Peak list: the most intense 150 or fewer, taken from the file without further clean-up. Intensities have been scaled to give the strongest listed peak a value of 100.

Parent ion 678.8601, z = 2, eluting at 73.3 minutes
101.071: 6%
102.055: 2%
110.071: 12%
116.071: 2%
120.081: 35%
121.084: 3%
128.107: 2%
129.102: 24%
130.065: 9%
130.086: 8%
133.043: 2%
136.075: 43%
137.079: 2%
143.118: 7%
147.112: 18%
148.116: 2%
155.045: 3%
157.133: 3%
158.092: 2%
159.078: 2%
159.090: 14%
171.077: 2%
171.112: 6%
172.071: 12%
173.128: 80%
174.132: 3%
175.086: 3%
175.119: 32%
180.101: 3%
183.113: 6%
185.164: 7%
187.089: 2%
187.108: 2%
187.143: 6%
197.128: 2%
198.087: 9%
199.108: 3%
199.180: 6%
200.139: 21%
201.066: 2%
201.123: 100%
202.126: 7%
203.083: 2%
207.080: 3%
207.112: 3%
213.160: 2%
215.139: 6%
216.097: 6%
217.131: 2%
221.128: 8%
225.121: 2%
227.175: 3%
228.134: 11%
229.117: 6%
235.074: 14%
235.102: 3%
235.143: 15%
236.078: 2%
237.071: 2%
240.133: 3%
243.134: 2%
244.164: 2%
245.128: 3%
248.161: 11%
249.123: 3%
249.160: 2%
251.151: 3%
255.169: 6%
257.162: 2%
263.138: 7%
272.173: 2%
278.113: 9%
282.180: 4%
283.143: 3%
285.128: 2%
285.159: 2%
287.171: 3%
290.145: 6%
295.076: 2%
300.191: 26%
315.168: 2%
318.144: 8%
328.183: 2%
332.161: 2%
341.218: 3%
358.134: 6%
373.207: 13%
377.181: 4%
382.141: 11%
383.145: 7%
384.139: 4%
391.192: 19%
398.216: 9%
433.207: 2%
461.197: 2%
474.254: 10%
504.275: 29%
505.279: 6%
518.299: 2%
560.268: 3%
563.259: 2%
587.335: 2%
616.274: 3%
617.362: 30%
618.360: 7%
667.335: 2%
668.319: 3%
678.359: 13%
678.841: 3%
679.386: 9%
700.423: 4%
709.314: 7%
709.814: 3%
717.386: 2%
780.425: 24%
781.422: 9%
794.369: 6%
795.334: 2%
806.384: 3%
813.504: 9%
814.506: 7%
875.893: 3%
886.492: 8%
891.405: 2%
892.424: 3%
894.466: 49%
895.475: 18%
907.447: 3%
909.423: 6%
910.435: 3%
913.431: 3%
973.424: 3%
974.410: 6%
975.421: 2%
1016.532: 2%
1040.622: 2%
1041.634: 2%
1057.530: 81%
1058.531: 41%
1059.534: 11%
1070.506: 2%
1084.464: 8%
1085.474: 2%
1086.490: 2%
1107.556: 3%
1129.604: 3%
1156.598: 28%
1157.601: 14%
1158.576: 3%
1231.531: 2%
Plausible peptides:
  SLVYNYLLTDR, probability 99%
Modifications: none | Monoisotopic mass: 1355.7085 Da | Precursor error: -2.1 ppm | Matched intensity: 57% | Bond coverage: 9 of 10 | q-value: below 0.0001 | Source protein: Uncharacterized protein (A0A7M7HE15)
Assignments:
y1 +R: 175.119
y2 +D: 290.145
y3 +T: 391.192
y4 +L: 504.275
y5 +L: 617.362
y6 +Y: 780.425
y7 +N: 894.466
y8 +Y: 1057.530
y9 +V: 1156.598
b2 +SL: 201.123
b3 +V: 300.191
y1-NH3: 158.092
b2-H2O: 183.113
b3-H2O: 282.180
b5-NH3: 560.268
a2: 173.128
int LV-CO: 185.164
int LT-CO: 187.143
int LT-H2O: 197.128
int LL-CO: 199.180
int LV: 213.160
int LT: 215.139
int LL: 227.175
int VY-CO: 235.143
int VY: 263.138
int YN: 278.113
int VYN: 377.181
immonium Y: 136.075
immonium Y 13C: 137.079
a2 13C: 174.132
b2 13C: 202.126
y4 13C: 505.279
y5 13C: 618.360
y6 13C: 781.422
y7 13C: 895.475
y8 13C: 1058.531
y8 13C2: 1059.534
y9 13C: 1157.601
Likely co-fragmented peptide: GSAVNILLITPEK, charge 2, m/z 677.90; its peaks: y1 147.112, b3 216.097, b4 315.168, y3 373.207, y4 474.254, y5 587.335, y6 700.423, y7 813.504

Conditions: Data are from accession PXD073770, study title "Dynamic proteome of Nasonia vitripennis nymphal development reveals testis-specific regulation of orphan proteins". The sample under study is from Nasonia vitripennis. Enzyme: trypsin. The instrument used was Q Exactive HF.